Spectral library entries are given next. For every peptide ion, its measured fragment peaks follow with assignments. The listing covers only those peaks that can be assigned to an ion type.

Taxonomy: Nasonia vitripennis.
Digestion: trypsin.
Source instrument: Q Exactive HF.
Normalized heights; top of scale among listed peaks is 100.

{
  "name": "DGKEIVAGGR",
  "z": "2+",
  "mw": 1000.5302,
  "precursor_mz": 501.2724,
  "mass": [84.081,86.097,175.118,186.124,283.140,289.162,301.150,360.198,412.183,415.248,430.193,443.759,459.267,492.268,492.762,543.278,572.351,683.379,701.394],
  "h": [50,54,28,30,32,22,17,52,20,25,43,31,84,15,12,16,85,9,100],
  "ann": ["Imm-K-NH3","Imm-L/I","y1","internal GK","b3-H2O","y3","b3","y4","b4-H2O","y8^2+","b4","y9^2+","y5","precursor-H2O^2+","precursor-NH3^2+","b5","y6","y7-H2O","y7"]
}
Probability: 0.99

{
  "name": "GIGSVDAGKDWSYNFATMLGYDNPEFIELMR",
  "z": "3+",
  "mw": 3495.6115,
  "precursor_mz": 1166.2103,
  "mass": [306.158,419.242,548.286,661.374,799.367,808.443,876.404,885.406,1034.534,1086.522,1148.576,1263.603,1336.615,1337.623,1426.666,1450.658,1466.666,1483.689,1596.775,1727.819,1828.874],
  "h": [5,8,16,9,8,13,11,6,49,8,30,35,6,6,28,9,7,100,30,12,10],
  "ann": ["y2","y3","y4","y5","b15^2+","y6","b17-H2O^2+","b17^2+","y8","b11","y9","y10","b13","b13 iso1","y11","b14","y12-NH3","y12","y13","y14","y15"]
}
Probability: 0.99

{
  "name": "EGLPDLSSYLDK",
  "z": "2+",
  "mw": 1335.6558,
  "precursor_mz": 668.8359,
  "mass": [129.102,136.076,147.113,169.060,185.091,187.071,213.086,262.137,300.154,326.170,494.227,519.260,538.282,625.317,940.461,1037.511],
  "h": [21,11,18,22,11,69,42,12,8,15,11,75,8,14,32,100],
  "ann": ["y1-H2O","Imm-Y","y1","b2-H2O","internal PD-CO","b2","internal PD","y2","b3","internal LPD","b5-H2O","y9^2+","y4","b6","y8","y9"]
}
Probability: 0.99

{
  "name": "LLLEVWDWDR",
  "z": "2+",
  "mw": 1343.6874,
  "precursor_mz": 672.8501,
  "mass": [102.055,159.091,175.118,199.180,215.138,227.174,243.133,340.258,342.200,356.218,455.284,469.300,591.248,777.328,876.397,987.426,1005.438,1118.522,1231.600],
  "h": [4,10,34,100,17,84,35,13,12,11,7,9,20,68,54,7,59,72,8],
  "ann": ["Imm-E","Imm-W","y1","a2","internal LE-CO","b2","internal LE","b3","internal LEV","internal LLE","internal LLEV","b4","y4","y5","y6","y7-H2O","y7","y8","y9"]
}
Probability: 0.99